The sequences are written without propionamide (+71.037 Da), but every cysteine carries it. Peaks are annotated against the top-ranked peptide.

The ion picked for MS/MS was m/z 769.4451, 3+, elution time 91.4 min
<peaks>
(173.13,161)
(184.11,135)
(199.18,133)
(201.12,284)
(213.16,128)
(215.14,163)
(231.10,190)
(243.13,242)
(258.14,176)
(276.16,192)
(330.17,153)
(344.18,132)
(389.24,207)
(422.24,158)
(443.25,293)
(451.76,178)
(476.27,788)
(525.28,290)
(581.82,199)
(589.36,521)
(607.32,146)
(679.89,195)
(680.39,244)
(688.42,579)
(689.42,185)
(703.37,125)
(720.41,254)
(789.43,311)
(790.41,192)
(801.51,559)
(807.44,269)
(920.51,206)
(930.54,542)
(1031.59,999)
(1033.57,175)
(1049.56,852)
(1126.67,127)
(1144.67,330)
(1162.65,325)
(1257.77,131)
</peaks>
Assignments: 276.16 [y2], 389.24 [y3], 476.27 [y4], 589.36 [y5], 688.42 [y6], 801.51 [y7], 930.54 [y8], 1031.59 [y9], 1144.67 [y10], 1257.77 [y11], 422.24 [b4], 607.32 [b6], 720.41 [b7], 807.44 [b8], 920.51 [b9], 1049.56 [b10], 1162.65 [b11], 258.14 [y2-18], 1126.67 [y10-18], 703.37 [b7-17], 789.43 [b8-18], 790.41 [b8-17], 184.11 [a2], 173.13 [internal LS-28], 201.12 [internal LS], 213.16 [internal LV], 215.14 [internal LT], 231.10 [internal TE], 243.13 [internal LE], 330.17 [internal SLE], 344.18 [internal LTE], 443.25 [internal LSLE]
Suggested sequence: NPPINALSLELLTELVISLEK - very high
PTMs: none; Precursor error: -0.4 ppm; Share of listed intensity explained: 86%; Bond coverage: 15 of 20; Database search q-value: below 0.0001; From protein: Enoyl-CoA delta isomerase 1, mitochondrial (ECI1, F1MTT7); Residues: 65-85; Protein's organism: Bos taurus; Order not fixed by the main ion series: N1-I4, N5-A6, E20-K21

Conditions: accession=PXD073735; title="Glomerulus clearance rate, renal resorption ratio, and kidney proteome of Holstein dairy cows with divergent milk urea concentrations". The sample was sourced from Bos taurus. Sample conditions: strain: German Holstein; material: kidney cortex and medulla; medium: total mixed ration, 15% crude protein. Proteolysis was carried out with trypsin. Mass spectrometer: Q Exactive HF.